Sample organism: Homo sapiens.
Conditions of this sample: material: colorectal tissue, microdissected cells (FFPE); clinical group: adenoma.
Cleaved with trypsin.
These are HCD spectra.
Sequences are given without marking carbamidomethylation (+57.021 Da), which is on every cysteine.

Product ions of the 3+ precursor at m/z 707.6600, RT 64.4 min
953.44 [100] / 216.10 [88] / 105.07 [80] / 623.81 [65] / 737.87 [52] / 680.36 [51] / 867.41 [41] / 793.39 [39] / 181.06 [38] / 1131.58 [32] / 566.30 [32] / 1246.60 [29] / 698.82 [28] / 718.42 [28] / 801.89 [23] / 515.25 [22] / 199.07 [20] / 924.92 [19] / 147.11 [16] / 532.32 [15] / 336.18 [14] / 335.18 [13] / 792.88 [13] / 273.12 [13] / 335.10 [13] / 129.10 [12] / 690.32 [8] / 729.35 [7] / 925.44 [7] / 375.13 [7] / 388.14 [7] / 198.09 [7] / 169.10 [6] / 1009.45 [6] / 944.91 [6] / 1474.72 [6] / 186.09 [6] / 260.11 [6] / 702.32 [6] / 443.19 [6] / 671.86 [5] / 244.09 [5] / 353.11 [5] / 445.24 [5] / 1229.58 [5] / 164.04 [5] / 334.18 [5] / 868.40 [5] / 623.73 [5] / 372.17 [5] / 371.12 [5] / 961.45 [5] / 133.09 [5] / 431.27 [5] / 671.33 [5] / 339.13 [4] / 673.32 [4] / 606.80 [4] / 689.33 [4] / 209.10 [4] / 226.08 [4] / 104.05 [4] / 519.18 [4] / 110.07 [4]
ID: SQGDMQDLN[+0.9840]GNNQSVTRQK
Chance of being right: 0.99
Chemical formula: C82H137N29O35S; From protein: Signal transducer and activator of transcription 3 (STAT3, P40763); Species: Homo sapiens; Precursor neutral mass: 2119.958 Da
Assigned peaks: 147.11 = y1; 431.27 = y3; 532.32 = y4; 718.42 = y6; 1131.58 = y10; 566.30 = y10(2+); 1246.60 = y11; 623.81 = y11(2+); 680.36 = y12(2+); 1474.72 = y13; 737.87 = y13(2+); 801.89 = y14(2+); 867.41 = y15(2+); 924.92 = y16(2+); 953.44 = y17(2+); 216.10 = b2; 273.12 = b3; 388.14 = b4; 519.18 = b5; 129.10 = y1-18; 1229.58 = y11-17; 729.35 = y13-17(2+); 792.88 = y14-18(2+); 793.39 = y14-17(2+); 944.91 = y17-17(2+); 198.09 = b2-18; 199.07 = b2-17; 371.12 = b4-17; 186.09 = int QG; 244.09 = int QD; 260.11 = int MQ; 375.13 = int DMQ; 104.05 = imm(M)